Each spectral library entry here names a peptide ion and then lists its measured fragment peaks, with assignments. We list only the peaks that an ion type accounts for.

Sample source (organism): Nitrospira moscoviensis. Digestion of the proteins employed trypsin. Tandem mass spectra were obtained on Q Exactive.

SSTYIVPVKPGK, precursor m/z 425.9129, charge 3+
m/z 129.102 intensiteit 100 y1-H2O
m/z 130.085 intensiteit 20 y1-NH3
m/z 136.075 intensiteit 51 Imm-Y
m/z 147.076 intensiteit 45 a2
m/z 147.112 intensiteit 35 y1
m/z 157.060 intensiteit 9 b2-H2O
m/z 175.070 intensiteit 21 b2
m/z 258.106 intensiteit 9 b3-H2O
m/z 283.175 intensiteit 12 y3-H2O
m/z 301.186 intensiteit 86 y3
m/z 313.203 intensiteit 36 y6 2+
m/z 325.223 intensiteit 17 internal-PVK
m/z 411.269 intensiteit 16 y4-H2O
m/z 429.279 intensiteit 10 y4
m/z 528.348 intensiteit 10 y5
m/z 625.405 intensiteit 47 y6
m/z 724.462 intensiteit 18 y7
Confidence in the match: very high

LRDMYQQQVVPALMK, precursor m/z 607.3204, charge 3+
m/z 129.102 intensiteit 33 y1-H2O
m/z 130.086 intensiteit 17 y1-NH3
m/z 136.075 intensiteit 83 Imm-Y
m/z 141.101 intensiteit 8 internal-PA-CO
m/z 147.112 intensiteit 33 y1
m/z 169.096 intensiteit 35 internal-PA
m/z 200.138 intensiteit 6 internal-QV-CO
m/z 228.133 intensiteit 9 internal-QV
m/z 253.164 intensiteit 6 b2-NH3
m/z 257.124 intensiteit 9 internal-QQ
m/z 260.142 intensiteit 6 y2-H2O
m/z 268.164 intensiteit 7 internal-VPA
m/z 270.191 intensiteit 8 b2
m/z 278.151 intensiteit 26 y2
m/z 280.166 intensiteit 8 y5 2+
m/z 282.180 intensiteit 54 internal-PAL
m/z 292.127 intensiteit 9 internal-YQ
m/z 368.192 intensiteit 4 b3-NH3
m/z 381.247 intensiteit 12 internal-VPAL
m/z 385.219 intensiteit 31 b3
m/z 391.235 intensiteit 22 y3
m/z 404.194 intensiteit 13 b6 2+
m/z 413.219 intensiteit 17 internal-PALM
m/z 459.713 intensiteit 6 b7-NH3 2+
m/z 462.274 intensiteit 9 y4
m/z 468.221 intensiteit 4 b7 2+
m/z 468.723 intensiteit 4 b7 2+ isotope
m/z 488.264 intensiteit 11 a4
m/z 499.236 intensiteit 4 b4-NH3
m/z 516.257 intensiteit 50 b4
m/z 559.325 intensiteit 100 y5
m/z 651.326 intensiteit 36 a5
m/z 658.392 intensiteit 35 y6
m/z 679.320 intensiteit 69 b5
m/z 757.461 intensiteit 22 y7
m/z 779.382 intensiteit 18 a6
m/z 807.378 intensiteit 46 b6
m/z 868.486 intensiteit 11 y8-NH3
m/z 885.513 intensiteit 7 y8
m/z 907.447 intensiteit 8 a7
m/z 935.432 intensiteit 18 b7
m/z 1046.476 intensiteit 6 b8-NH3
Confidence in the match: very high

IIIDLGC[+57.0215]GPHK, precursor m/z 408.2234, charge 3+
m/z 86.097 intensiteit 100 Imm-L/I
m/z 110.071 intensiteit 7 Imm-H
m/z 129.102 intensiteit 12 y1-H2O
m/z 130.086 intensiteit 2 y1-NH3
m/z 133.043 intensiteit 2 Imm-C(cam)
m/z 143.117 intensiteit 1 internal-LG-CO
m/z 147.112 intensiteit 3 y1
m/z 171.112 intensiteit 1 internal-LG
m/z 199.179 intensiteit 22 a2
m/z 201.122 intensiteit 10 internal-ID-CO
m/z 227.174 intensiteit 5 b2
m/z 229.118 intensiteit 6 internal-ID
m/z 235.118 intensiteit 2 internal-PH
m/z 381.223 intensiteit 2 y3
m/z 384.694 intensiteit 1 y7 2+
m/z 438.244 intensiteit 3 y4
m/z 442.205 intensiteit 1 y8 2+
m/z 598.271 intensiteit 2 y5
m/z 655.294 intensiteit 10 y6
m/z 768.373 intensiteit 6 y7
m/z 883.406 intensiteit 8 y8
m/z 996.485 intensiteit 1 y9
Confidence in the match: very high

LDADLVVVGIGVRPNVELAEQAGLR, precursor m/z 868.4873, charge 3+
m/z 185.128 intensiteit 5 internal-LA
m/z 185.164 intensiteit 10 internal-LV-CO
m/z 199.144 intensiteit 5 internal-VV
m/z 201.122 intensiteit 15 a2
m/z 212.102 intensiteit 5 internal-PN
m/z 213.159 intensiteit 11 internal-LV
m/z 229.117 intensiteit 30 b2
m/z 242.149 intensiteit 7 internal-AGL
m/z 288.201 intensiteit 4 y2
m/z 300.155 intensiteit 19 b3
m/z 302.099 intensiteit 14 internal-DAD
m/z 397.171 intensiteit 7 b4-H2O
m/z 399.224 intensiteit 8 internal-ADLV
m/z 415.179 intensiteit 36 b4
m/z 528.265 intensiteit 8 b5
m/z 544.314 intensiteit 8 y5
m/z 599.339 intensiteit 6 a6
m/z 627.332 intensiteit 12 b6
m/z 804.941 intensiteit 28 y15 2+
m/z 861.485 intensiteit 12 y16 2+
m/z 862.470 intensiteit 6 precursor-H2O 3+
m/z 881.484 intensiteit 7 y17-NH3 2+
m/z 889.994 intensiteit 69 y17 2+
m/z 939.524 intensiteit 62 y18 2+
m/z 989.061 intensiteit 100 y19 2+
m/z 1038.595 intensiteit 46 y20 2+
m/z 1095.144 intensiteit 11 y21 2+
m/z 1152.650 intensiteit 5 y22 2+
m/z 1188.161 intensiteit 7 y23 2+
m/z 1245.668 intensiteit 7 y24 2+
m/z 1296.685 intensiteit 12 y12
Confidence in the match: very high